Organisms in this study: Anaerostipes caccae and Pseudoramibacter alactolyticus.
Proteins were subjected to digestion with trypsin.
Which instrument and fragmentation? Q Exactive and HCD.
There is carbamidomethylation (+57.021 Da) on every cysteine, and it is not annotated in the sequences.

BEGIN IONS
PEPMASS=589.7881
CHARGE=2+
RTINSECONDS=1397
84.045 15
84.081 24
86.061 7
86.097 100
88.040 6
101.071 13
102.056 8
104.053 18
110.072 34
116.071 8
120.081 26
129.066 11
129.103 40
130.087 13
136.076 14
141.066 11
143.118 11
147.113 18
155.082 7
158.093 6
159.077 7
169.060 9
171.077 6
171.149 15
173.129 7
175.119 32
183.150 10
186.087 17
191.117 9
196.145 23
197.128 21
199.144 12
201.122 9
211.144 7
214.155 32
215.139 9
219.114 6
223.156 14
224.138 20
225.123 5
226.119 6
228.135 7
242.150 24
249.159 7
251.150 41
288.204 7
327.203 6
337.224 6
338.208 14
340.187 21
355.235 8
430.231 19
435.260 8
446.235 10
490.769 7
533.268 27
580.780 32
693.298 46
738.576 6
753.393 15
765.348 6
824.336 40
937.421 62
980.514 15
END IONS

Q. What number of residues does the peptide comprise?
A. Residue count: 10.

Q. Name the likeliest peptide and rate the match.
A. {"QLLMCSGVDR": 0.99}

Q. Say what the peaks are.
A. 84.045 (imm Q-NH3) | 86.097 (imm L/I) | 88.040 (imm D) | 101.071 (a1) | 104.053 (imm M) | 158.093 (y1-NH3) | 175.119 (y1) | 214.155 (a2) | 224.138 (b2-H2O) | 225.123 (b2-NH3) | 242.150 (b2) | 337.224 (b3-H2O) | 338.208 (b3-NH3) | 355.235 (b3) | 446.235 (y4) | 533.268 (y5) | 580.780 (parent-H2O²⁺) | 693.298 (y6) | 824.336 (y7) | 937.421 (y8)

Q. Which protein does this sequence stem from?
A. Aspartate--tRNA ligase (aspS, B0MCR3, Anaerostipes caccae), residues 210 to 219.

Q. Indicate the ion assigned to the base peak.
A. Peak m/z 86.097 -> imm L/I: the immonium ion of leucine or isoleucine.